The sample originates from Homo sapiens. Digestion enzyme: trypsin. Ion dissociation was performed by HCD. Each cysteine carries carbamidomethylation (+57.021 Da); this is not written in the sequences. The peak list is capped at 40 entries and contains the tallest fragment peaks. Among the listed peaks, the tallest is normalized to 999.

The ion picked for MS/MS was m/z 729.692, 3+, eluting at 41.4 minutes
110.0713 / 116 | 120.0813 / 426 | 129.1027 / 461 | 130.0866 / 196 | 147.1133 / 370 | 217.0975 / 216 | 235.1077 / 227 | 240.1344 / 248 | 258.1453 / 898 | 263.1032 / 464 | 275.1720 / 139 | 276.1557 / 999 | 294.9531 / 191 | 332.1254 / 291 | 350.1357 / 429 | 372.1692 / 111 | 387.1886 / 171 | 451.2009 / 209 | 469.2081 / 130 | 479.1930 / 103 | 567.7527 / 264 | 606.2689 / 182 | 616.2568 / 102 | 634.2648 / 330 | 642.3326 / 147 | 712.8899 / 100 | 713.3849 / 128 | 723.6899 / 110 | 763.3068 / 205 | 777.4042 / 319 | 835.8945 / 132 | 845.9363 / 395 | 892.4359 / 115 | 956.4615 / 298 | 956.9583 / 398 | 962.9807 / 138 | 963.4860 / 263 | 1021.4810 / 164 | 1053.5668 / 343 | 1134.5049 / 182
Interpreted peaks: H immonium = 110.07, F immonium = 120.08, y1-H2O = 129.10, y1-NH3 = 130.09, y1 = 147.11, a2 = 235.11, y2-H2O = 258.15, b2 = 263.10, y2 = 276.16, b3-H2O = 332.13, b3 = 350.14, internal SFH = 372.17, y3-H2O = 387.19, b4-H2O = 479.19, b9^2+ = 567.75, a5 = 606.27, b5-H2O = 616.26, b5 = 634.26, y12^2+ = 712.89, y12^2+ 13C = 713.38, precursor-H2O^3+ = 723.69, b6 = 763.31, y13^2+ = 777.40, y14^2+ = 845.94, b16^2+ = 956.46, b16^2+ 13C = 956.96, y16^2+ = 962.98, y16^2+ 13C = 963.49, y9 = 1053.57, b9 = 1134.50
Candidate: FDSFHENTRPPMPILEQ[Deamidated]K (0.90)
Mods: deamidation on Q17; Calculated monoisotopic mass: 2186.0466 Da; Protein match: Collagen alpha-1(XX) chain (COL20A1, Q9P218); Residues: 1210-1227; Taxon: Homo sapiens; Observed mass: 2186.054 Da